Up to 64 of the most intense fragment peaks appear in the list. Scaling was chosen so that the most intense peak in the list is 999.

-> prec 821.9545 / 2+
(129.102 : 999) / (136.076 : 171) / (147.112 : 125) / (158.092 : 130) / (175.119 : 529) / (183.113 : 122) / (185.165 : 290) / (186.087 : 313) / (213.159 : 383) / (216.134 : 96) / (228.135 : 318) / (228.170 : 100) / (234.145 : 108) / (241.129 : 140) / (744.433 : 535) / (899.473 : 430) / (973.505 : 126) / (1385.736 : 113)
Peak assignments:
y7: 744.433
y1: 175.119
b7: 899.473
b2-NH3: 241.129
y1-NH3: 158.092
y9: 973.505
y12: 1385.736
Suggested sequence: TRLWLNDATGQVLR
Posterior probability: 90%
Not ruled out: none found
Modified residues: none
Precursor mass error: -0.4 ppm
Cleavages seen: 4 of 13
Neutral mass: 1641.894 Da
Order taken from the database: T1-R2, L3-L5, N6-D7, A8-L13

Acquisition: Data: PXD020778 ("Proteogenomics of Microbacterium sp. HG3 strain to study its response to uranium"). Species sampled: Microbacterium sp. Proteins were cut into peptides with trypsin. The spectra were recorded on Q Exactive HF.